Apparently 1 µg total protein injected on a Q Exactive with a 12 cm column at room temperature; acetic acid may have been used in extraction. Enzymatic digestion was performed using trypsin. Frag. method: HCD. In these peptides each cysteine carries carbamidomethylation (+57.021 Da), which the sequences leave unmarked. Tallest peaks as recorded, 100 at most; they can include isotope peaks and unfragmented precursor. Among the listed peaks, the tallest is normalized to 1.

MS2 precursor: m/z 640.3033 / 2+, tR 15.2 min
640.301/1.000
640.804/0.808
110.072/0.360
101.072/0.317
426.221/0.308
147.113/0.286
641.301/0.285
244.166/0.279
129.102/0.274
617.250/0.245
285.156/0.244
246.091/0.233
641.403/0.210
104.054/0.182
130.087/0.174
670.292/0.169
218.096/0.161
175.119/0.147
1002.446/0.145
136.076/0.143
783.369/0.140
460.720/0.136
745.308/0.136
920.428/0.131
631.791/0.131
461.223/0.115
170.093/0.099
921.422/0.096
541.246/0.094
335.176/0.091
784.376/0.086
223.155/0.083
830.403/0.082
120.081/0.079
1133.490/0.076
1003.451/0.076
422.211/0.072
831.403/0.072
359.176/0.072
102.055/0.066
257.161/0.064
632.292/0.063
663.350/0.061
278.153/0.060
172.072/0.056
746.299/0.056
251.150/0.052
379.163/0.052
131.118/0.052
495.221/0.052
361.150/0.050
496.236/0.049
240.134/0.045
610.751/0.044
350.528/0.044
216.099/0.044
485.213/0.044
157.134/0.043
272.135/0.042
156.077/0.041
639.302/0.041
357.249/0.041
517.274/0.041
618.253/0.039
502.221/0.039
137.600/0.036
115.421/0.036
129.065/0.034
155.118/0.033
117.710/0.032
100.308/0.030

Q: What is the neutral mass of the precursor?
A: 1278.592 Da. Working: subtract the proton mass 1.00728 from the m/z, then multiply by 2.

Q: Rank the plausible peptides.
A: RDTEDQISGMK [very high]

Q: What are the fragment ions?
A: Q immonium = 101.072 | E immonium = 102.055 | M immonium = 104.054 | y1-H2O = 129.102 | y1-NH3 = 130.087 | y1 = 147.113 | b2 = 272.135 | y2 = 278.153 | y3 = 335.176 | y4 = 422.211 | b4 = 502.221 | y5-H2O = 517.274 | b5 = 617.250 | b5 iso1 = 618.253 | parent-NH3²⁺ = 631.791 | parent-NH3²⁺ iso1 = 632.292 | parent²⁺ = 640.301 | parent²⁺ iso1 = 640.804 | parent²⁺ iso2 = 641.301 | y6 = 663.350 | b6 = 745.308 | b9 = 1002.446 | b9 iso1 = 1003.451 | b10 = 1133.490

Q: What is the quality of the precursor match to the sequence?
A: Calculation gives m/z 640.3010, hence an error of +3.6 ppm.

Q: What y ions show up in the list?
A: y1, y2, y3, y4 and y6.